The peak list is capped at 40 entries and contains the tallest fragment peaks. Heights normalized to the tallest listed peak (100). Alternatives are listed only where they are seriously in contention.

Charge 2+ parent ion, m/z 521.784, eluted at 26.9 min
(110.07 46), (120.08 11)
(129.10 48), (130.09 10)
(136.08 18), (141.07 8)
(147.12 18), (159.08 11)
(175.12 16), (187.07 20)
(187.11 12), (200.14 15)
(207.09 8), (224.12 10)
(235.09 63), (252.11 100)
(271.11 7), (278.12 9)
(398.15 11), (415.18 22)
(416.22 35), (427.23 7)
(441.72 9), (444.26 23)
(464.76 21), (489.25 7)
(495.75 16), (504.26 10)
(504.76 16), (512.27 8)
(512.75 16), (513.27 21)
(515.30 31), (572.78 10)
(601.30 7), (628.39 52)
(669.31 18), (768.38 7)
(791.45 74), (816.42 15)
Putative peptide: NHYLAPATR
Certainty: 0.99
Mods: none; Share of listed intensity explained: 59%; Cleavages seen: 6 of 8; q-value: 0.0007; Neutral mass: 1041.553 Da; Order not shown by the fragments: P6-T8
Fragment ions:
252.11,b2
791.45,y7
235.09,b2-NH3
628.39,y6
110.07,immonium H
515.30,y5
444.26,y4
415.18,b3
464.76,y8++
513.27,parent-NH3++
136.08,immonium Y
175.12,y1
398.15,b3-NH3
224.12,a2
427.23,y4-NH3

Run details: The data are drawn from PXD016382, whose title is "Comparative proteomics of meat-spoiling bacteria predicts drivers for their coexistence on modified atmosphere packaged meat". The sample: material: bacterial cells; medium: meat simulation medium; time: exponential growth phase. Enzyme: trypsin. Run on Q Exactive HF-X, fragmented with HCD.